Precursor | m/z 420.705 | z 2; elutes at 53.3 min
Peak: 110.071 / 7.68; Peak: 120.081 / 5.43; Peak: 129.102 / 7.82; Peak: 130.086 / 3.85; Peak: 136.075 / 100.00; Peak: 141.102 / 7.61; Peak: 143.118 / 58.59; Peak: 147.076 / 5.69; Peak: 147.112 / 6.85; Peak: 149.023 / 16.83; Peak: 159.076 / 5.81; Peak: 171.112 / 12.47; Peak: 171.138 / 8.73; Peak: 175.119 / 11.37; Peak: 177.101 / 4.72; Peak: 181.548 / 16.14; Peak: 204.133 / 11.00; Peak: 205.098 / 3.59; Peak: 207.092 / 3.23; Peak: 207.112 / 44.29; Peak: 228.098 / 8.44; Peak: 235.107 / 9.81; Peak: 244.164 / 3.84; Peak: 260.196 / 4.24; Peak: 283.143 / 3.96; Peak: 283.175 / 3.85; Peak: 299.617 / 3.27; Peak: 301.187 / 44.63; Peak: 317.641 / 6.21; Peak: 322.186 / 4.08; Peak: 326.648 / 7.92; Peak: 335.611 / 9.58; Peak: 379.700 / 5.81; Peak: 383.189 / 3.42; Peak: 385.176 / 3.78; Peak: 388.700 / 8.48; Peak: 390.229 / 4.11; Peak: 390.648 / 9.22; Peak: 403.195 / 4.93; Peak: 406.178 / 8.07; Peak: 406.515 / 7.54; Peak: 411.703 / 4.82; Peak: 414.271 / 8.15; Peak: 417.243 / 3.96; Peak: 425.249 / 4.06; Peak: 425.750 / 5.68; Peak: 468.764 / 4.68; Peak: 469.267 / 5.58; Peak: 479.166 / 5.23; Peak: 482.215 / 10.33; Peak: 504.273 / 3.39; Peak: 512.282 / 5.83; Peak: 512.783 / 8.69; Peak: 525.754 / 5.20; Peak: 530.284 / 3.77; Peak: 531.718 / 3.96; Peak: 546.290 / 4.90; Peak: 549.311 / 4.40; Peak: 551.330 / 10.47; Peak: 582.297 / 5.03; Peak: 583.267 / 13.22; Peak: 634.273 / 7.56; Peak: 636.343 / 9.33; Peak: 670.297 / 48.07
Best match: GLSTC(cam)FR
Confidence: firm
Calculated monoisotopic mass: 839.3960 Da; Source protein: Serine--tRNA ligase, cytoplasmic (Sars1, P26638); Organism: Mus musculus; Stretches of unproven order: G1-L2
Peak annotations:
| m/z | ion |
|---|---|
| 175.119 | y1 |
| 322.186 | y2 |
| 482.215 | y3 |
| 583.267 | y4 |
| 670.297 | y5 |
| 171.112 | b2 |
| 326.648 | y5-H2O^2 |
| 383.189 | y6-H2O^2 |
| 143.118 | a2 |
| 411.703 | p-H2O^2 |
| 120.081 | imm. F |

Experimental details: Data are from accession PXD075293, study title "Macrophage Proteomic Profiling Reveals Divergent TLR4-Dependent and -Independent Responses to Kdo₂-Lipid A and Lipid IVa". The sample is from Mus musculus. Conditions of this sample: strain: immortalized bone-marrow-derived macrophages (iBMDM); material: cells; genotype: AOAH knockout; treatment: Pam3CSK4 priming then transfected Kdo2-lipid A (double stimulation); time: 6 h priming then 24 h transfection. Proteins were cut into peptides with trypsin. Instrument and fragmentation method: LTQ Orbitrap Elite, HCD.